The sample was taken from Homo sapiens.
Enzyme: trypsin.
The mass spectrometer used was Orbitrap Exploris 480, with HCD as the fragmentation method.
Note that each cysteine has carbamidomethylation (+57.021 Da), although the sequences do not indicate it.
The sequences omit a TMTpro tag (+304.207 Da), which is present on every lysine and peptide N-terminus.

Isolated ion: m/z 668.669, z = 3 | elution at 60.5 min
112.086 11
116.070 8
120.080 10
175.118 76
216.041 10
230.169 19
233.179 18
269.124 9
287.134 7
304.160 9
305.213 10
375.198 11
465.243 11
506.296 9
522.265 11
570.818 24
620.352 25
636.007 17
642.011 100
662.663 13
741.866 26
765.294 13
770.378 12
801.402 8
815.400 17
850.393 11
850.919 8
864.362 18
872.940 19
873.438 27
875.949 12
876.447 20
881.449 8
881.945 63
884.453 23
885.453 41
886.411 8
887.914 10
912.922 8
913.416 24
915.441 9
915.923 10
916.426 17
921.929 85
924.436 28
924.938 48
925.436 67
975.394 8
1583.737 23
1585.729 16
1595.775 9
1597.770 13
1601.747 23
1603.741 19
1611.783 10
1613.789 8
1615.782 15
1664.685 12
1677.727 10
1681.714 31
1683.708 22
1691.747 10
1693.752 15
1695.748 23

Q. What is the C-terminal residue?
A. R (arginine).

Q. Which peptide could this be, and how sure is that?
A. CNKEVY(ph)FAER
Conf.: confident

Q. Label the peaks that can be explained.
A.
| m/z | ion |
|---|---|
| 112.086 | imm(R-NH3) |
| 120.080 | imm(F) |
| 175.118 | y1 |
| 216.041 | imm(Y(ph)) |
| 287.134 | y2-NH3 |
| 304.160 | y2 |
| 305.213 | cleaved tag |
| 375.198 | y3 |
| 465.243 | b1 |
| 506.296 | b3++ |
| 522.265 | y4 |
| 570.818 | b4++ |
| 620.352 | b5++ |
| 636.007 | parent-H3PO4+++ |
| 662.663 | parent-H2O+++ |
| 741.866 | b6++ |
| 765.294 | y5 |
| 770.378 | y9++ |
| 815.400 | b7++ |
| 850.919 | b8++ |
| 864.362 | y6 |
| 915.441 | b9++ |
| 975.394 | y7-H2O |
| 1611.783 | b7-H2O |

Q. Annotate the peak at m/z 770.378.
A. Assignment for m/z 770.378: y9++, i.e. the last 9 residues (NKEVYFAER), charge 2+.

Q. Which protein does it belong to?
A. Cysteine-rich protein 1 (CRIP1, P50238), residues 7 to 16.

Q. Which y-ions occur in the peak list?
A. y1, y2, y3, y4, y5, y6 and y9.